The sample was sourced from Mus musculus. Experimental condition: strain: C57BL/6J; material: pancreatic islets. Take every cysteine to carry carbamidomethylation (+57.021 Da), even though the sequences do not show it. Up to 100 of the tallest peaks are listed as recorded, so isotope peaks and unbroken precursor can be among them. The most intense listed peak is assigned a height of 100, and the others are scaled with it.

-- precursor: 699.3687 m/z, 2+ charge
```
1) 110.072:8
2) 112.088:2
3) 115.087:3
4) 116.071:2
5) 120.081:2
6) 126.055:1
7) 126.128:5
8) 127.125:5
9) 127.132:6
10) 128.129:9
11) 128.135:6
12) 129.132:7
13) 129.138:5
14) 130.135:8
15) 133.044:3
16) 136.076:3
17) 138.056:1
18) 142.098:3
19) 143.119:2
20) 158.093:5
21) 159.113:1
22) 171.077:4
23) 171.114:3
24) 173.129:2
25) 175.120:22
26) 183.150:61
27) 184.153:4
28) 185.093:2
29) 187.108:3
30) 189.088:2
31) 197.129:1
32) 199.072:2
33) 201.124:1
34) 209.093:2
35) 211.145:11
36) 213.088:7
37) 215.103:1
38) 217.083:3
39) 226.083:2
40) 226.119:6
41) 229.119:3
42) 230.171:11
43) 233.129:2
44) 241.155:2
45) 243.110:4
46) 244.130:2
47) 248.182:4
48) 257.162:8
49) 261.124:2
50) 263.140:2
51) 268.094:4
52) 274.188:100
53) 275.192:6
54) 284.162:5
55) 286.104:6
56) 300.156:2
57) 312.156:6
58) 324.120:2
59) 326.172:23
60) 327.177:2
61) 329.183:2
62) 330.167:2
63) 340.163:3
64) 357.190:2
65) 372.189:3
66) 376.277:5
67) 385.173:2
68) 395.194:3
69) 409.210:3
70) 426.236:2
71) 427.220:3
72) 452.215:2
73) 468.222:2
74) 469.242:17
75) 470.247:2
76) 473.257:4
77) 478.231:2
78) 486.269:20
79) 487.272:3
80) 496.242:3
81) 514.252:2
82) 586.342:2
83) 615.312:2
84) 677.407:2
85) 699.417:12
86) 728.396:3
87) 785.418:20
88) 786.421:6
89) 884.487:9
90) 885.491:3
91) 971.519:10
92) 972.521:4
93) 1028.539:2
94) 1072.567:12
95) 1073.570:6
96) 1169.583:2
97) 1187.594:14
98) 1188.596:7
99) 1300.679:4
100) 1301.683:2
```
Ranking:
1. PIN(+0.98)TSVGLEPDVR (confidence 0.99)
Error: +2.2 ppm; Cleavages seen: 11 of 12; Taxon: Mus musculus; Observed mass: 1396.723 Da; Order not shown by the fragments: P10-D11
Assignments:
112.088  R-NH3 immonium
143.119  GL-CO internal
158.093  y1-NH3
159.113  SV-CO internal
171.077  TS-H2O internal
171.114  GL internal
175.120  y1
183.150  a2
184.153  a2 isotope
185.093  PD-CO internal
187.108  SV internal
189.088  TS internal
199.072  N(+0.98)T-H2O internal
201.124  IN(+0.98)-CO internal
211.145  b2
213.088  PD internal
215.103  DV internal
217.083  N(+0.98)T internal
226.119  SVG-H2O internal
229.119  IN(+0.98) internal
244.130  SVG internal
257.162  y2-NH3
274.188  y2
275.192  y2 isotope
300.156  GLE internal
312.156  PDV internal
326.172  b3
327.177  b3 isotope
330.167  IN(+0.98)T internal
372.189  y3-NH3
409.210  b4-H2O
427.220  b4
469.242  y4-NH3
470.247  y4-NH3 isotope
486.269  y4
487.272  y4 isotope
496.242  b5-H2O
514.252  b5
615.312  y5
728.396  y6
785.418  y7
786.421  y7 isotope
884.487  y8
885.491  y8 isotope
971.519  y9
972.521  y9 isotope
1072.567  y10
1073.570  y10 isotope
1169.583  y11-H2O
1187.594  y11
1188.596  y11 isotope
1300.679  y12
1301.683  y12 isotope